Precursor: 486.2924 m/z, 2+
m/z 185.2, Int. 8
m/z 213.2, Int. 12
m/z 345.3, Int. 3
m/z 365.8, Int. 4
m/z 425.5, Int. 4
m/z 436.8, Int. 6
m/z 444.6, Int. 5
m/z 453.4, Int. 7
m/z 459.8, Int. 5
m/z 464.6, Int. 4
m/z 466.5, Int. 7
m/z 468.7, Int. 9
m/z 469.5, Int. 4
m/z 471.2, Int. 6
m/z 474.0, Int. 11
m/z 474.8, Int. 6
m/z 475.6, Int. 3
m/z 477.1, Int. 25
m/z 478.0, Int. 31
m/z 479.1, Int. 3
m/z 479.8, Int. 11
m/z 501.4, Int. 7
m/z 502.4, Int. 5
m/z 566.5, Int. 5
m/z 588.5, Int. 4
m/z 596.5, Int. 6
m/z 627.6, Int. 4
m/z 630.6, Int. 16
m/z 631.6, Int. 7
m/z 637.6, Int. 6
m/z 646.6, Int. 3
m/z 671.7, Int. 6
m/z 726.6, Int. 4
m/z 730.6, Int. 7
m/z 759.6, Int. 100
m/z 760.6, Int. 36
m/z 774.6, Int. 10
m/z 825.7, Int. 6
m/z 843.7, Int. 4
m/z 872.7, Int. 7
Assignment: VLEEGVVVK (99%)
Precursor mass error: +0.4 ppm
Intensity explained: 61%
Bond coverage: 8 of 8
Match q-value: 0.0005
Order not shown by the fragments: none
Assignments:
- y(7)+, 759.6
- y(7)+ 13C, 760.6
- p-H2O++, 477.1
- y(6)+, 630.6
- b(2)+, 213.2
- a(2)+, 185.2
- y(6)+ 13C, 631.6
- b(4)-H2O+, 453.4
- y(5)+, 501.4
- y(8)+, 872.7
- b(4)+, 471.2
- b(8)+, 825.7
- y(4)+, 444.6
- b(6)+, 627.6
- b(7)+, 726.6
- y(3)+, 345.3

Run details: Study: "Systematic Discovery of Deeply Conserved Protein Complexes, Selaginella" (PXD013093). Sample source (organism): Selaginella moellendorffii. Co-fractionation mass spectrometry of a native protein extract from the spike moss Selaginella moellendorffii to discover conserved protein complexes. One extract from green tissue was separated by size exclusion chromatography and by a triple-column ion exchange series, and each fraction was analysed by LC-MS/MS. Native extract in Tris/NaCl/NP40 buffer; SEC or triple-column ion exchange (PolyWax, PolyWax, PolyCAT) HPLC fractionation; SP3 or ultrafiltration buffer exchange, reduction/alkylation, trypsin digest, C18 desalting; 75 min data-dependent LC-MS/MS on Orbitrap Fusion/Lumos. Sample conditions: run type: fraction series; material: green tissue; extract: native protein extract, size exclusion chromatography; fraction: SEC fraction 23. The digesting enzyme was trypsin. The instrument used was Orbitrap Fusion Lumos. Fragments were measured at unit resolution, so match them within 0.5 m/z.